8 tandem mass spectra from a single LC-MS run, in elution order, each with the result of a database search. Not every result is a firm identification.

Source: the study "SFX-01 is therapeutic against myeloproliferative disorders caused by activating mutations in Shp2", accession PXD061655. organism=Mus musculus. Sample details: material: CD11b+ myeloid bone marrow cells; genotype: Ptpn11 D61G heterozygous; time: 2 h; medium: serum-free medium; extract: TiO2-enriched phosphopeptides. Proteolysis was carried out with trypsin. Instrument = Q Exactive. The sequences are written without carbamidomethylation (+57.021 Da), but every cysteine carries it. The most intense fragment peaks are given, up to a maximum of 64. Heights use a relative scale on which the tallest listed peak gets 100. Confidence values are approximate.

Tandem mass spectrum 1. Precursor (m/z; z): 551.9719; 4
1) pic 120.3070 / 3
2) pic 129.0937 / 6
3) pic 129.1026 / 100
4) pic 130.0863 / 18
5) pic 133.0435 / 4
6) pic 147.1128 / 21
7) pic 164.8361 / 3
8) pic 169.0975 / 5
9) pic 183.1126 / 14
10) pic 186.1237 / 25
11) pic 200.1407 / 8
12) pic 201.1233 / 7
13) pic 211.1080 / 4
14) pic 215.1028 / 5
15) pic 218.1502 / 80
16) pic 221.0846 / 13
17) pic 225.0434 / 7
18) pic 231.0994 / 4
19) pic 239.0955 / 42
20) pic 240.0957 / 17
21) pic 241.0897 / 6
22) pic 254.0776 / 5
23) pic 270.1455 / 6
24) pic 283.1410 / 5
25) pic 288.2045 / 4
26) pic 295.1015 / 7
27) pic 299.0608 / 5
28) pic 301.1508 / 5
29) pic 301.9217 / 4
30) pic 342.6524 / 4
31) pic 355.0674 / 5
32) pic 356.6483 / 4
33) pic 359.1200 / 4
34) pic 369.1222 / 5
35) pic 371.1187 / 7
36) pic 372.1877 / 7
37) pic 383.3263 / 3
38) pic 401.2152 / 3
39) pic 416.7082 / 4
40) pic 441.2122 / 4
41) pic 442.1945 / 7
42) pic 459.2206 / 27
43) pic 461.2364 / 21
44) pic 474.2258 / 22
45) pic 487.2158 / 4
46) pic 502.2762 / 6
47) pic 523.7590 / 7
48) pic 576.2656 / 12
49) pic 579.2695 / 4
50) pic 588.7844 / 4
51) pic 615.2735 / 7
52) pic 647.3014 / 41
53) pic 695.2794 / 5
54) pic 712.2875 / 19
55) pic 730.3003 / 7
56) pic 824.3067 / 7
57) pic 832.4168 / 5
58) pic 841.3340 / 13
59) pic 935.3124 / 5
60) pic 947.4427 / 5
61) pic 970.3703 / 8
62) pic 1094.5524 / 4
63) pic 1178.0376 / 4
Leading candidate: KGTGDCS(ph)DEEVDGKADGADAK [98%]
Molecular formula: C82H134N25O42PS
Calculated mass: 2203.8577 Da
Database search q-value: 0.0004
Order not shown by the fragments: K1-G2, T3-D5, C6-E10, G13-K14, G17-D19
What each peak is:
y(1)-18: 129.1026
y(1)-17: 130.0863
imm(C(cam)): 133.0435
y(1): 147.1128
b(2)-17: 169.0975
b(2): 186.1237
y(2)-18: 200.1407
y(2)-17: 201.1233
int. VD: 215.1028
y(2): 218.1502
b(3)-17: 270.1455
int. DGK: 301.1508
int. DGAD: 359.1200
int. DGKA: 372.1877
y(9)^2+: 416.7082
b(5)-18: 441.2122
b(5)-17: 442.1945
b(5): 459.2206
y(5): 461.2364
y(10)^2+: 474.2258
y(11)^2+: 523.7590
y(6): 576.2656
y(7): 647.3014
y(9): 832.4168
y(10): 947.4427

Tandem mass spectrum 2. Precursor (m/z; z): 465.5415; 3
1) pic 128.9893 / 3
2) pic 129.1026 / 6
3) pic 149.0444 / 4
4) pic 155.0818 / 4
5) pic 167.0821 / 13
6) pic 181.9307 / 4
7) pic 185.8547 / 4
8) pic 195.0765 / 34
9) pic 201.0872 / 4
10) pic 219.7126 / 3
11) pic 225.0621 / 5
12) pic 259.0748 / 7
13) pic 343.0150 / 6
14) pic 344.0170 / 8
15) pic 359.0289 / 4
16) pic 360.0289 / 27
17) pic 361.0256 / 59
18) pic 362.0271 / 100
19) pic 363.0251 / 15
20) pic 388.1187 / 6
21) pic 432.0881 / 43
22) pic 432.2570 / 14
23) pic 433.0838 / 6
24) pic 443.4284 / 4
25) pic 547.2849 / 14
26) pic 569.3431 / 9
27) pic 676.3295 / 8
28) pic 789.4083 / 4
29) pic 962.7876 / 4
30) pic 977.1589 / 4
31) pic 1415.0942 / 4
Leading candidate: EM(ox)EAELEDERK [90%]
Molecular formula: C55H91N15O25S
Calculated mass: 1393.6031 Da
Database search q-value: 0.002
Order not shown by the fragments: E1-E5, E9-K11
What each peak is:
y(1)-18: 129.1026
b(2)-18: 259.0748
b(3)-18: 388.1187
y(3): 432.2570
y(4): 547.2849
y(5): 676.3295
y(6): 789.4083

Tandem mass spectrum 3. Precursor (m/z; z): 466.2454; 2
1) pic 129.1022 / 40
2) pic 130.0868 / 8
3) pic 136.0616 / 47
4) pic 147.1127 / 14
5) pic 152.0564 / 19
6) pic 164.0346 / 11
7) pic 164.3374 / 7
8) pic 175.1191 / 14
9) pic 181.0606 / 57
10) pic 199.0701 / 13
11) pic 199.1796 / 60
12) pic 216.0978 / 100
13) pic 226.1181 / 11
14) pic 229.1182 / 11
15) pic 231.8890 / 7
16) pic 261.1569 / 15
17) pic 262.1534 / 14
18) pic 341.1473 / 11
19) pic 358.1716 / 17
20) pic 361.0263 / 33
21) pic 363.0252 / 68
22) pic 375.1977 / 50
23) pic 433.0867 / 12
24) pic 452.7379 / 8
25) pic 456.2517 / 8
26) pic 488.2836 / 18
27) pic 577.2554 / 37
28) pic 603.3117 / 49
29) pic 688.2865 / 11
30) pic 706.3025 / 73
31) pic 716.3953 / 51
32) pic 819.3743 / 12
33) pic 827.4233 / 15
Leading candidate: SQLDINNK [98%]
Molecular formula: C38H66N12O15
Calculated mass: 930.4771 Da
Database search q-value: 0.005
Order not shown by the fragments: S1-Q2
What each peak is:
y(1)-18: 129.1022
y(1)-17: 130.0868
y(1): 147.1127
b(2)-17: 199.0701
b(2): 216.0978
y(2): 261.1569
y(3)-17: 358.1716
y(3): 375.1977
y(4): 488.2836
y(5): 603.3117
y(6): 716.3953
y(7)-17: 827.4233

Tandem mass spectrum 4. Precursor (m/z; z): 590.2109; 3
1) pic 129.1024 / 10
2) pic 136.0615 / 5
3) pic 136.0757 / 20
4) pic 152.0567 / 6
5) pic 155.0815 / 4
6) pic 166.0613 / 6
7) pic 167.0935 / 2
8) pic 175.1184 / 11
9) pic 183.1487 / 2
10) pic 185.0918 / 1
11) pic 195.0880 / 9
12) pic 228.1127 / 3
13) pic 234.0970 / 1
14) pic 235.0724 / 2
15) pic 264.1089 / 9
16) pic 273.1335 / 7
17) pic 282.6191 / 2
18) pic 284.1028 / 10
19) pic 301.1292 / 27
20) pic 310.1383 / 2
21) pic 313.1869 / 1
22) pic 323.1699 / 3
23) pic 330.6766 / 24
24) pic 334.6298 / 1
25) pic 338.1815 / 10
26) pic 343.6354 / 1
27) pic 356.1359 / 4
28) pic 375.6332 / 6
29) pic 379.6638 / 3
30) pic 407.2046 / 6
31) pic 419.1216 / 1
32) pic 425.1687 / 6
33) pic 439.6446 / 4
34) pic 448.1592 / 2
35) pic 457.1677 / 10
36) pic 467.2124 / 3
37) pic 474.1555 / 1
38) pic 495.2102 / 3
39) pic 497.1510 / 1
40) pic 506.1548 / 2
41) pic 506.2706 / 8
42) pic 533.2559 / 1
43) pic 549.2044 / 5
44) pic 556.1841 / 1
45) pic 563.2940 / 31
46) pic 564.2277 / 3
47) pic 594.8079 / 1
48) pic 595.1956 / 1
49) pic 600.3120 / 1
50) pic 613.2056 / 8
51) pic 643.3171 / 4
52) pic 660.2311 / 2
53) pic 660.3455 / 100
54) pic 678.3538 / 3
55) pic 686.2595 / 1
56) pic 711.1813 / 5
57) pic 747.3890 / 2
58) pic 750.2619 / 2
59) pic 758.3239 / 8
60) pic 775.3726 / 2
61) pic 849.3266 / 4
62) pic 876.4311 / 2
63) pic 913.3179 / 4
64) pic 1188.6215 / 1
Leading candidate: YHGHS(ph)M(ox)SDPGVS(ph)YR [98%]
Molecular formula: C68H99N21O29P2S
Calculated mass: 1767.6114 Da
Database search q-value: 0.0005
Order not shown by the fragments: Y1-H2, G3-H4, S5-D8, P9-S12
What each peak is:
imm(Y): 136.0757
int. PG: 155.0815
int. HG-28: 167.0935
y(1): 175.1184
int. HG: 195.0880
int. M(ox)S: 235.0724
a(2): 273.1335
b(5)-98^2+: 282.6191
b(2): 301.1292
y(6)-98^2+: 330.6766
y(2): 338.1815
b(6)-98^2+: 356.1359
y(6)^2+: 379.6638
y(3)-98: 407.2046
b(8)-98^2+: 457.1677
a(4): 467.2124
b(4): 495.2102
b(8)-18^2+: 497.1510
b(8)^2+: 506.1548
y(4)-98: 506.2706
y(5)-98: 563.2940
b(5)-98: 564.2277
y(6)-98: 660.3455
y(6): 758.3239
y(7)-98: 775.3726
b(8)-98: 913.3179

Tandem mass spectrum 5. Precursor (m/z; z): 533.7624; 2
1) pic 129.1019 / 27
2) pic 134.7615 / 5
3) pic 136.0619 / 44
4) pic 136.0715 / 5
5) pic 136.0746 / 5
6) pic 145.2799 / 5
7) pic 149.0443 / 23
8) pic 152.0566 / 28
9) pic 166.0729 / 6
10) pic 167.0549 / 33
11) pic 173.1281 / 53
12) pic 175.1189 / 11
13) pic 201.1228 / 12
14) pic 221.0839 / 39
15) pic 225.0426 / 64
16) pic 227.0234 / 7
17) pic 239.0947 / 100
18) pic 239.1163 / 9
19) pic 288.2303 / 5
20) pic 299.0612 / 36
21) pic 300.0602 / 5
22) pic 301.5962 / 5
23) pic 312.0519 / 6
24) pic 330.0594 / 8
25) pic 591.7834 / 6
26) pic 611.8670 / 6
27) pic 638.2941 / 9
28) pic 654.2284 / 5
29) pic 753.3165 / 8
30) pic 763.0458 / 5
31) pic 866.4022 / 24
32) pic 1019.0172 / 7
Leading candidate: TVIDYNGER [75%]
What each peak is:
imm(Y): 136.0746
a(2): 173.1281
y(1): 175.1189
b(2): 201.1228
y(5): 638.2941
y(6): 753.3165
y(7): 866.4022

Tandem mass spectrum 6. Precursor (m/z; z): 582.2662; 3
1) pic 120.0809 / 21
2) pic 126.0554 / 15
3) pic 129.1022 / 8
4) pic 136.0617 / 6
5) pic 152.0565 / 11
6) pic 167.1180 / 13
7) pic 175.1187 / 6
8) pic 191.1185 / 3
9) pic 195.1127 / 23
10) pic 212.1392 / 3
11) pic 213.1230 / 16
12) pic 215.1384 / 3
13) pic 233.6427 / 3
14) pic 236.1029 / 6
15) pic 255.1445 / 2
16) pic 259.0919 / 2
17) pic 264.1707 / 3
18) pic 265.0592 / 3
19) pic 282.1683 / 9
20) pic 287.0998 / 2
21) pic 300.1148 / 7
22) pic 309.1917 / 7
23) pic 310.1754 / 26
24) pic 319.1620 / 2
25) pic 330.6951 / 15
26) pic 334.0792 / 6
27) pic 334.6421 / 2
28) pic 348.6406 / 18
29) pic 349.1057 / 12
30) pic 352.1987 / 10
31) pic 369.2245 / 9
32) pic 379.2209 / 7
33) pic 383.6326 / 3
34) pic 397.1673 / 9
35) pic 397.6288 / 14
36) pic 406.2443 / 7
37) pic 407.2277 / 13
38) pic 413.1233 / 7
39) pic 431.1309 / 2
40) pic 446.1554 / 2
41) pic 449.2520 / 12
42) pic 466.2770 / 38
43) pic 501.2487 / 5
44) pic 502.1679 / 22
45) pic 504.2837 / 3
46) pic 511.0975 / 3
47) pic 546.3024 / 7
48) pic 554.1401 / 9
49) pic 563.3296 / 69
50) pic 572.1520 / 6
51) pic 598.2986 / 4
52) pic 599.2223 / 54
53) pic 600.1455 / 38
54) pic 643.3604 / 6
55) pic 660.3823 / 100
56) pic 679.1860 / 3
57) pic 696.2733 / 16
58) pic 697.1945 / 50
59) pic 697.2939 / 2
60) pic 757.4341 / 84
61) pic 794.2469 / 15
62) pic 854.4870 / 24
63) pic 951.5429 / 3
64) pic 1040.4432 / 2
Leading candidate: S(ph)PS(ph)PAPPPPPPPPPPR [98%]
Molecular formula: C75H115N19O25P2
Calculated mass: 1743.7787 Da
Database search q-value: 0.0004
Order not shown by the fragments: S1-P2, S3-A5
What each peak is:
int. PP-28: 167.1180
y(1): 175.1187
int. PP: 195.1127
y(4)^2+: 233.6427
y(2)-17: 255.1445
b(2): 265.0592
y(5)^2+: 282.1683
y(6)^2+: 330.6951
b(3)-98: 334.0792
y(3)-17: 352.1987
y(3): 369.2245
y(7)^2+: 379.2209
b(4)-98: 431.1309
y(4)-17: 449.2520
y(4): 466.2770
b(5)-98: 502.1679
b(4)-18: 511.0975
y(5)-17: 546.3024
y(5): 563.3296
a(5): 572.1520
b(6)-98: 599.2223
b(5): 600.1455
y(6)-17: 643.3604
y(6): 660.3823
b(6)-18: 679.1860
b(7)-98: 696.2733
b(6): 697.1945
y(7): 757.4341
b(7): 794.2469
y(8): 854.4870
y(9): 951.5429

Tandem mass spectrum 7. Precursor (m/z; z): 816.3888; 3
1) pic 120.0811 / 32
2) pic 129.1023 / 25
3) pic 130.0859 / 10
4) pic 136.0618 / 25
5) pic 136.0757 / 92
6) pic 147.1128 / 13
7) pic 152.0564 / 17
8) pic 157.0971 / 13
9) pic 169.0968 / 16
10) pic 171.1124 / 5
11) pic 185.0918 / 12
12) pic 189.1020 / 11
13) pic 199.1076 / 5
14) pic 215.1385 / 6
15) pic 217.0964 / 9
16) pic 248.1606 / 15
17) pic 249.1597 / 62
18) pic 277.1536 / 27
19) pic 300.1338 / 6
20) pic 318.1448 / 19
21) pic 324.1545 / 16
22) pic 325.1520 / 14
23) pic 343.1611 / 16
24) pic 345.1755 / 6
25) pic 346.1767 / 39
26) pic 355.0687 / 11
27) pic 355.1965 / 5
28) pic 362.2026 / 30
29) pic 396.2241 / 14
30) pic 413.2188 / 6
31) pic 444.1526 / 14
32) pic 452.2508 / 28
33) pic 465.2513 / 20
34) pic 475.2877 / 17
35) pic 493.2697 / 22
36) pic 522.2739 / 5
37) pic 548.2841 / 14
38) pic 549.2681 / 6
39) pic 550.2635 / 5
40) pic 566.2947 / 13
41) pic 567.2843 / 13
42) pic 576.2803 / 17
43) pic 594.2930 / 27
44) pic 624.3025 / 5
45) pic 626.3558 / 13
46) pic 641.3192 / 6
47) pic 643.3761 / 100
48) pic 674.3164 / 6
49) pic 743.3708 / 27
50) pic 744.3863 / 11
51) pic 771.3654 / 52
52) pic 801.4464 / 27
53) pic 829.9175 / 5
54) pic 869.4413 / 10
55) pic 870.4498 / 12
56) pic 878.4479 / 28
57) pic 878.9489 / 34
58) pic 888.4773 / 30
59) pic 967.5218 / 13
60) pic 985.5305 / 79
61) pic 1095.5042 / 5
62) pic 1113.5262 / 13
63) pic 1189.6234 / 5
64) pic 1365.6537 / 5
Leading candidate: YLS(ph)FTPPEKDGFPSGTPALNTK [95%]
Molecular formula: C109H164N25O37P
Calculated mass: 2446.1458 Da
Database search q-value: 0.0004
Order not shown by the fragments: Y1-L2, F4-T5, P7-D10, G11-F12, G15-T16, P17-A18
What each peak is:
imm(F): 120.0811
y(1)-18: 129.1023
y(1)-17: 130.0859
imm(Y): 136.0757
y(1): 147.1128
int. PS-28: 157.0971
int. PA: 169.0968
int. TP-28: 171.1124
int. PS: 185.0918
int. TP: 199.1076
y(2): 248.1606
a(2): 249.1597
b(2): 277.1536
int. PPE: 324.1545
int. PSGT: 343.1611
y(3)-17: 345.1755
b(3)-98: 346.1767
int. PEK: 355.1965
y(3): 362.2026
int. PALN: 396.2241
b(3): 444.1526
int. PPEK: 452.2508
y(4): 475.2877
y(10)^2+: 493.2697
b(5)-98: 594.2930
int. PPEKDG: 624.3025
y(6)-17: 626.3558
y(6): 643.3761
int. PEKDGF: 674.3164
y(8): 801.4464
y(16)^2+: 829.9175
y(17)-18^2+: 869.4413
y(17)^2+: 878.4479
y(17)^2+ isotope: 878.9489
y(9): 888.4773
y(10)-18: 967.5218
y(10): 985.5305
y(12): 1189.6234

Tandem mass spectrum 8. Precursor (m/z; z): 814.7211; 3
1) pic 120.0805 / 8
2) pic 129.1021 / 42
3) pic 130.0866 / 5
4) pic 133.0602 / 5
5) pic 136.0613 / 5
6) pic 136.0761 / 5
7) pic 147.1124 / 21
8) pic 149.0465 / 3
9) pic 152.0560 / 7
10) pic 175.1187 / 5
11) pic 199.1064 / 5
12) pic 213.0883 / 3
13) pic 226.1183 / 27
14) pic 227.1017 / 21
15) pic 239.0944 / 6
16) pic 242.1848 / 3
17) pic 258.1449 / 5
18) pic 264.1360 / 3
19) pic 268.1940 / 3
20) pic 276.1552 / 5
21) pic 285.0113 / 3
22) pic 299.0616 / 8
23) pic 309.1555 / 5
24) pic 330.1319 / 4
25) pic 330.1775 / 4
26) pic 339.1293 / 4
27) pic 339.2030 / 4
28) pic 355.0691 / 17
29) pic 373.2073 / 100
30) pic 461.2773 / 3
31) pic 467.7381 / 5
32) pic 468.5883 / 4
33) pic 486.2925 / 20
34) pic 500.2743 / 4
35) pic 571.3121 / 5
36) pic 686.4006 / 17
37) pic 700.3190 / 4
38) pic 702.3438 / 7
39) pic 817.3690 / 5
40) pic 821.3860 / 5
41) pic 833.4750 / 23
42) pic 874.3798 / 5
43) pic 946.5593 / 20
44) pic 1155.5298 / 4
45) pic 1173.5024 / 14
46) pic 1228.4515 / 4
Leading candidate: KIEEAMDGSET(ph)PQLFTVLPEK [80%]; or KIEEAMDGS(ph)ETPQLFTVLPEK [15%]
What each peak is under the best match:
imm(F): 120.0805
y(1)-18: 129.1021
y(1)-17: 130.0866
y(1): 147.1124
int. PE-28: 199.1064
int. PQ: 226.1183
int. PE: 227.1017
b(2): 242.1848
y(2)-18: 258.1449
y(2): 276.1552
int. PQL: 339.2030
y(3): 373.2073
int. LFTV: 461.2773
y(4): 486.2925
b(4): 500.2743
b(5): 571.3121
y(6): 686.4006
b(6): 702.3438
b(7): 817.3690
y(7): 833.4750
y(8): 946.5593
b(11)-98: 1173.5024